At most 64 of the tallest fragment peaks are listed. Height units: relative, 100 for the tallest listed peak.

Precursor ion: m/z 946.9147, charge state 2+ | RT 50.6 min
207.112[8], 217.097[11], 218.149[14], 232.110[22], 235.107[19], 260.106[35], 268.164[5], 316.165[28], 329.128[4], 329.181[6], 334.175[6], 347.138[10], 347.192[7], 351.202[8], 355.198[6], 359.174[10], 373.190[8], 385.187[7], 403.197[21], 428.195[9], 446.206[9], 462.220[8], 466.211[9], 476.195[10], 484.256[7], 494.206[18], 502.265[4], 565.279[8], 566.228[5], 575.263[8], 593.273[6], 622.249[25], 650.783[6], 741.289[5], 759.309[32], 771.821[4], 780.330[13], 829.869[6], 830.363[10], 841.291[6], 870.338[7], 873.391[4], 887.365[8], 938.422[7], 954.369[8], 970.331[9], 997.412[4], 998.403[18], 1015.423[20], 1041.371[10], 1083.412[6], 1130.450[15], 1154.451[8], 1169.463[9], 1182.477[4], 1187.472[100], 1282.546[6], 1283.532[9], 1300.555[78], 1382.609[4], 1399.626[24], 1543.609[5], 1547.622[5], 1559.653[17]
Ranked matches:
1. FSVC(cam)VLGDQQHC(cam)DEAK: very strong, 99%
Mods: carbamidomethylation on C4 and carbamidomethylation on C12; Formula: C78H121N23O28S2; Precursor error: -2.3 ppm; Share of listed intensity explained: 82%; Cleavages seen: 13 of 15; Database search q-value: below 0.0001; Protein: Large ribosomal subunit protein uL1 (RPL10A, P62906); Species: Homo sapiens; Neutral mass: 1891.815 Da
Fragment matches: 207.112 [a2], 217.097 [b2-H2O], 218.149 [y2], 232.110 [internal VC(cam)-CO], 235.107 [b2], 260.106 [internal VC(cam)], 316.165 [b3-H2O], 329.128 [internal SVC(cam)-H2O], 329.181 [y3-H2O], 334.175 [b3], 347.138 [internal SVC(cam)], 347.192 [y3], 359.174 [internal VC(cam)V], 373.190 [internal C(cam)VL], 446.206 [internal SVC(cam)V], 462.220 [y4], 466.211 [a4], 476.195 [b4-H2O], 494.206 [b4], 565.279 [a5], 575.263 [b5-H2O], 593.273 [b5], 622.249 [y5], 650.783 [y11^2], 759.309 [y6], 771.821 [y13-NH3^2], 780.330 [y13^2], 829.869 [y14^2], 830.363 [y14^2 M+1], 870.338 [y7-NH3], 887.365 [y7], 997.412 [y8-H2O], 998.403 [y8-NH3], 1015.423 [y8], 1130.450 [y9], 1169.463 [y10-H2O], 1187.472 [y10], 1282.546 [y11-H2O], 1283.532 [y11-NH3], 1300.555 [y11], 1382.609 [y12-NH3], 1399.626 [y12], 1559.653 [y13]

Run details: In terms of species, the sample is from Homo sapiens. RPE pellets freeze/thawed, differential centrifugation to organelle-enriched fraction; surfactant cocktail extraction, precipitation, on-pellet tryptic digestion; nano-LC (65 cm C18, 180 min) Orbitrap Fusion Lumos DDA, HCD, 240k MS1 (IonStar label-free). Conditions of this sample: material: retinal pigment epithelium, organelle-enriched fraction; clinical group: early AMD (Minnesota Grading System stage 2). The enzyme used for digestion was trypsin. Source instrument: Orbitrap Fusion Lumos.